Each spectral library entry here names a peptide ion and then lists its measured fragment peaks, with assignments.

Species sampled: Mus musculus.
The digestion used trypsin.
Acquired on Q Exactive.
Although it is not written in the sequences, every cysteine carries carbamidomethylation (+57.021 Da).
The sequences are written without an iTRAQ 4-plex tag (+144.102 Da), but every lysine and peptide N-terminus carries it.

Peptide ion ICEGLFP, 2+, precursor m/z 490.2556
101.071 1
102.055 4 imm(E)
103.054 1
110.071 3
120.081 83 imm(F)
130.050 2
136.076 5
145.108 13 intact tag
145.114 1
159.091 2
163.119 2
166.086 2
168.026 1
175.119 4
190.075 1
191.117 1
228.052 3
230.198 5 a1
231.112 1
243.116 3
258.193 11 b1
263.139 12 y2
271.110 3
274.137 1
290.080 2 int(CE)
291.215 22
329.097 2
339.082 1
347.102 13 int(CEG)
357.094 6
362.251 4
375.217 2
378.246 2
388.195 2
390.229 2 a2
395.243 1
401.984 3
404.298 12
418.224 12 b2
419.997 1
432.192 2
449.284 2
456.257 2
460.186 2 int(CEGL)
473.217 1
475.336 9
504.161 1
519.272 4 a3
536.268 2
547.267 17 b3
561.299 1
586.274 1 b4-H2O
603.286 5
604.288 100 b4
622.406 3
671.365 1
689.378 27 a5
716.371 1
717.373 29 b5
836.443 2
Confidence in the match: 0.98

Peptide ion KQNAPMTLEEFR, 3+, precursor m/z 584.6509
110.071 24
120.081 15 imm(F)
136.076 20
145.108 36 intact tag
153.102 7
158.092 12 y1-NH3
175.119 44 y1
187.144 7
201.106 8
215.139 7
228.182 9
230.198 7
235.119 9
258.193 21
273.186 10 b2++
276.150 8
291.143 12
291.215 64
304.041 7
305.140 7
307.696 10
308.172 8
316.210 31
322.187 32 y2
329.707 9
330.207 100 b3++
351.729 54
365.726 51 b4++
371.277 16
375.166 22
391.741 11
405.257 8
414.252 11 b5++
428.298 15
438.282 11
443.230 7 int(PMTL)
451.230 13 y3
454.315 98
471.305 7
472.325 26
518.342 21
521.291 8 b7-H2O++
552.318 7
552.820 68
566.313 21
567.398 12
580.273 17 y4
587.298 12
633.371 9
659.410 19 b3
693.357 23 y5
702.455 10 a4
730.446 23 b4
733.362 8
779.371 9
786.409 8
794.405 40 y6
803.923 10
829.492 16
892.454 10
925.446 31 y7
960.532 27
1005.482 7
1022.498 53 y8
Confidence in the match: 0.99

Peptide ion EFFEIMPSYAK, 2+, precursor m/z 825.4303
102.055 6 imm(E)
104.053 5 imm(M)
110.071 34
120.081 26 imm(F)
130.065 8
132.081 6
133.043 7
136.076 37 imm(Y)
145.108 30 intact tag
145.114 7
158.092 8
159.092 100
167.081 6 int(PS-H2O)
175.119 38
185.092 5 int(PS)
187.071 12
216.146 8
240.098 12
244.092 9
246.156 47 a1
249.123 6 int(FE-CO)
263.139 8
267.149 8 int(FF-CO)
274.151 49 b1
277.119 14 int(FE)
288.203 6
291.215 63 y1
295.145 6 int(FF)
300.174 12
330.145 7 int(PSY-H2O)
348.155 8 int(PSY)
362.252 43 y2
363.215 30
386.288 6
393.213 21
404.140 5
421.219 37 b2
424.187 8 int(FFE)
434.287 15
460.749 6
462.231 6
462.283 70
474.747 9
525.315 15 y3
535.265 6
540.293 23 a3
543.328 10
568.290 28 b3
571.348 27
599.342 49
609.299 7
612.348 13 y4
669.337 10 a4
697.332 71 b4
709.401 77 y5
795.365 15
810.418 18 b5
840.440 20 y6
924.411 8
948.485 5
953.528 5 y7
1053.447 6
1241.508 6
1428.578 5
Confidence in the match: 0.99